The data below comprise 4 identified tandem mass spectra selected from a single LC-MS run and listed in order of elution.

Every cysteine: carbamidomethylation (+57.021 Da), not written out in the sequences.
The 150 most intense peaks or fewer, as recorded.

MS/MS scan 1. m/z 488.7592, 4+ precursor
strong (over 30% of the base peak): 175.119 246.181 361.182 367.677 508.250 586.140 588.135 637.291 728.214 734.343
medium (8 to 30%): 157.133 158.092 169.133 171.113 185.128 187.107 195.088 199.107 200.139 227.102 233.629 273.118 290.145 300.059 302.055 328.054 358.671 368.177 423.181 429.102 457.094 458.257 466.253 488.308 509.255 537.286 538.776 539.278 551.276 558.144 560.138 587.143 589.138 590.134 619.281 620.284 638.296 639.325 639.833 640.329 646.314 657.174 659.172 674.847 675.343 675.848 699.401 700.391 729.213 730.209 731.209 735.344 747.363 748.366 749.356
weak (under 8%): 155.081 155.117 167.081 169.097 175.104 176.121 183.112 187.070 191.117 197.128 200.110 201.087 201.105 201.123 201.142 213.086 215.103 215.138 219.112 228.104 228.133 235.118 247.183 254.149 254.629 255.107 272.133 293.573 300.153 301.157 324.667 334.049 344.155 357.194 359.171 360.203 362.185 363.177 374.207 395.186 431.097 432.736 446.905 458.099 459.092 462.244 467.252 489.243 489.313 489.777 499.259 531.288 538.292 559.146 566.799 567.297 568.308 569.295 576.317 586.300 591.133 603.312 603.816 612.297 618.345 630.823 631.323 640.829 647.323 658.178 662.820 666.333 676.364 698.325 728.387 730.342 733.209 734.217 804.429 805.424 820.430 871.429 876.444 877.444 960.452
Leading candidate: HGPMKPVGLTNPHQPDVK - 90%
Explained intensity: 12%
Bonds covered: 9 of 17
Protein: Methylenetetrahydrofolate--tRNA-(uracil-5-)-methyltransferase TrmFO (trmFO, Q5LST0)
Explained peaks: 246.181 [y(2)] | 458.257 [y(4)] | 820.430 [y(7)] | 603.312 [y(11)++] | 195.088 [b(2)] | 423.181 [b(4)] | 551.276 [b(5)] | 324.667 [b(6)++] | 374.207 [b(7)++] | 804.429 [b(8)] | 566.799 [b(11)++] | 568.308 [y(5)-H2O] | 569.295 [y(5)-NH3] | 674.847 [b(13)-H2O++] | 675.343 [b(13)-NH3++] | 395.186 [a(4)] | 247.183 [y(2) isotope] | 567.297 [b(11)++ isotope] | 603.816 [y(11)++ isotope] | 675.848 [b(13)-NH3++ isotope]

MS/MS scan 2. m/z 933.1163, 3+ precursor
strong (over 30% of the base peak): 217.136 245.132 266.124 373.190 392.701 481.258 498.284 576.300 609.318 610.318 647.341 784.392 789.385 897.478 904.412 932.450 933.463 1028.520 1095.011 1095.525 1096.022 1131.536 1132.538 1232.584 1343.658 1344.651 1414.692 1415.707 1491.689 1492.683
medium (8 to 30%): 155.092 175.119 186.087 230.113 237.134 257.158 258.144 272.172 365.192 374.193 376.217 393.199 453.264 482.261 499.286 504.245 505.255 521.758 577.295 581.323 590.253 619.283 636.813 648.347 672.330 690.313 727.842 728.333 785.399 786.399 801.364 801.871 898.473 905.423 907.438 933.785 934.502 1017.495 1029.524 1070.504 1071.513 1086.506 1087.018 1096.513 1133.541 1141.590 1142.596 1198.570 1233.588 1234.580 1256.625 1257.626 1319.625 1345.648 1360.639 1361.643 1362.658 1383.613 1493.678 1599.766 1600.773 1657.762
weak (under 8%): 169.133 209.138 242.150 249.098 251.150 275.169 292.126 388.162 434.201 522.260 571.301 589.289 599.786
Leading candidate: IMVHQPSGGYQGQASDIMIHAAETQK - 99%
Explained intensity: 59%
Bonds covered: 18 of 25
Protein: ATP-dependent Clp protease proteolytic subunit (clpP, Q5LUQ0)
Explained peaks: 275.169 [y(2)] | 376.217 [y(3)] | 505.255 [y(4)] | 576.300 [y(5)] | 647.341 [y(6)] | 784.392 [y(7)] | 392.701 [y(7)++] | 897.478 [y(8)] | 1028.520 [y(9)] | 1141.590 [y(10)] | 571.301 [y(10)++] | 1256.625 [y(11)] | 1343.658 [y(12)] | 672.330 [y(12)++] | 1414.692 [y(13)] | 1599.766 [y(15)] | 1095.011 [y(21)++] | 245.132 [b(2)] | 481.258 [b(4)] | 609.318 [b(5)] | 907.438 [b(9)] | 1070.504 [b(10)] | 1198.570 [b(11)] | 599.786 [b(11)++] | 727.842 [b(14)++] | 257.158 [y(2)-H2O] | 258.144 [y(2)-NH3] | 1086.506 [y(21)-NH3++] | 619.283 [b(12)-H2O++] | 217.136 [a(2)] | 453.264 [a(4)] | 581.323 [a(5)] | 186.087 [int(QG)] | 209.138 [int(VH-CO)] | 230.113 [int(TQ)] | 237.134 [int(VH)] | 251.150 [int(IH)] | 266.124 [int(HQ)] | 292.126 [int(YQ)] | 365.192 [int(VHQ)] | 590.253 [int(PSGGYQ)] | 482.261 [b(4) isotope] | 610.318 [b(5) isotope] | 648.347 [y(6) isotope] | 785.399 [y(7) isotope] | 786.399 [y(7) 2nd isotope] | 1029.524 [y(9) isotope] | 1071.513 [b(10) isotope] | 1142.596 [y(10) isotope] | 1257.626 [y(11) isotope] | 1344.651 [y(12) isotope] | 1345.648 [y(12) 2nd isotope] | 1415.707 [y(13) isotope] | 1600.773 [y(15) isotope]

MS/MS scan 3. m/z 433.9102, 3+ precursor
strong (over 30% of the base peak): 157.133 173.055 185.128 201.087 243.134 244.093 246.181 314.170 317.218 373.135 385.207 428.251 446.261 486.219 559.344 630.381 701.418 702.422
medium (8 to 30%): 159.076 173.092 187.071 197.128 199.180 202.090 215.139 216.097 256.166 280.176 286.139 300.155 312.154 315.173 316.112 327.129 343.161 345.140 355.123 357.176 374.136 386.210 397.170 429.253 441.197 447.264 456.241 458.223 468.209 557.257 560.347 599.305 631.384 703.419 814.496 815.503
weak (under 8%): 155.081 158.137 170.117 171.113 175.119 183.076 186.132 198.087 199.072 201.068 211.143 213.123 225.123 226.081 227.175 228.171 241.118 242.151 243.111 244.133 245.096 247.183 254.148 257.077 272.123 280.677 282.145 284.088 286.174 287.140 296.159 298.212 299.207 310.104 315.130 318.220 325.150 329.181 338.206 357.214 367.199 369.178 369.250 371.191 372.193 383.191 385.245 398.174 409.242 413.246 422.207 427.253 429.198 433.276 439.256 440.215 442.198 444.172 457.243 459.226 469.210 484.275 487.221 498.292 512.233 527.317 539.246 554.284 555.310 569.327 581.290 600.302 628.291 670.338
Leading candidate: GDAEILAAIEAVK - 99%
Explained intensity: 83%
Bonds covered: 10 of 12
Protein: Isocitrate dehydrogenase [NADP] (icd, Q5LKR6)
Explained peaks: 246.181 [y(2)] | 317.218 [y(3)] | 446.261 [y(4)] | 559.344 [y(5)] | 280.176 [y(5)++] | 630.381 [y(6)] | 701.418 [y(7)] | 814.496 [y(8)] | 173.055 [b(2)] | 244.093 [b(3)] | 373.135 [b(4)] | 486.219 [b(5)] | 599.305 [b(6)] | 670.338 [b(7)] | 228.171 [y(2)-H2O] | 299.207 [y(3)-H2O] | 428.251 [y(4)-H2O] | 226.081 [b(3)-H2O] | 355.123 [b(4)-H2O] | 468.209 [b(5)-H2O] | 581.290 [b(6)-H2O] | 216.097 [a(3)] | 345.140 [a(4)] | 458.223 [a(5)] | 157.133 [int(LA-CO)] | 159.076 [int(DA-CO)] | 171.113 [int(AV)] | 173.092 [int(AE-CO)] | 183.076 [int(AE-H2O)] | 185.128 [int(LA)] | 187.071 [int(DA)] | 199.180 [int(IL-CO)] | 201.087 [int(AE)] | 215.139 [int(EI-CO)] | 225.123 [int(EI-H2O)] | 227.175 [int(IL)] | 243.134 [int(EI)] | 256.166 [int(LAA)] | 282.145 [int(EAV-H2O)] | 296.159 [int(AEI-H2O)] | 298.212 [int(ILA)] | 300.155 [int(EAV)] | 314.170 [int(AEI)] | 316.112 [int(DAE)] | 369.250 [int(ILAA)] | 385.207 [int(AAIE)] | 427.253 [int(AEIL)] | 429.198 [int(DAEI)] | 158.137 [int(LA-CO) isotope] | 186.132 [int(LA) isotope] | 202.090 [int(AE) isotope] | 245.096 [b(3) isotope] | 247.183 [y(2) isotope] | 280.677 [y(5)++ isotope] | 315.173 [int(AEI) isotope] | 318.220 [y(3) isotope] | 374.136 [b(4) isotope] | 386.210 [int(AAIE) isotope] | 429.253 [y(4)-H2O isotope] | 447.264 [y(4) isotope] | 459.226 [a(5) isotope] | 469.210 [b(5)-H2O isotope] | 487.221 [b(5) isotope] | 560.347 [y(5) isotope] | 631.384 [y(6) isotope] | 702.422 [y(7) isotope] | 703.419 [y(7) 2nd isotope] | 815.503 [y(8) isotope]

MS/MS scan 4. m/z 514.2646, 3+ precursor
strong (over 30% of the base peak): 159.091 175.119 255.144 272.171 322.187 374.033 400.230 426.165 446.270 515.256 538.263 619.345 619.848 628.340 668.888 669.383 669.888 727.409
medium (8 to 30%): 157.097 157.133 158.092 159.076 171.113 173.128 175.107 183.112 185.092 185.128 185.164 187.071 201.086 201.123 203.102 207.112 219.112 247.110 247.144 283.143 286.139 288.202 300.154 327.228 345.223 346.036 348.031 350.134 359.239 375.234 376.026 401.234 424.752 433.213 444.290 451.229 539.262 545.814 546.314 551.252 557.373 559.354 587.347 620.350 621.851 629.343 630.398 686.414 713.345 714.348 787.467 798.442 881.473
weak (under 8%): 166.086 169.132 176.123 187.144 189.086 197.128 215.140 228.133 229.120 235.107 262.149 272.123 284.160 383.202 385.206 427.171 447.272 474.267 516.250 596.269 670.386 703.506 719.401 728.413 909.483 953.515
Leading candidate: FYDAVFAVLDQPR - 99%
Explained intensity: 26%
Bonds covered: 8 of 12
Protein: Glyoxalase/fosfomycin resistance/dioxygenase domain-containing protein (SPO0922, Q5LUY0)
Explained peaks: 175.119 [y(1)] | 272.171 [y(2)] | 400.230 [y(3)] | 628.340 [y(5)] | 727.409 [y(6)] | 798.442 [y(7)] | 426.165 [b(3)] | 596.269 [b(5)] | 158.092 [y(1)-NH3] | 255.144 [y(2)-NH3] | 383.202 [y(3)-NH3] | 283.143 [a(2)] | 286.139 [int(DAV)] | 350.134 [int(YDA)] | 176.123 [y(1) isotope] | 401.234 [y(3) isotope] | 427.171 [b(3) isotope] | 629.343 [y(5) isotope] | 728.413 [y(6) isotope]

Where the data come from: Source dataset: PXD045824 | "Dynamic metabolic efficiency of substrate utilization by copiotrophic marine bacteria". The study's record names Alteromonas macleodii and Ruegeria pomeroyi DSS-3. Experimental condition: strain: DSS-3; material: cells; medium: acetate. Digestion: trypsin. Recorded on Orbitrap Fusion.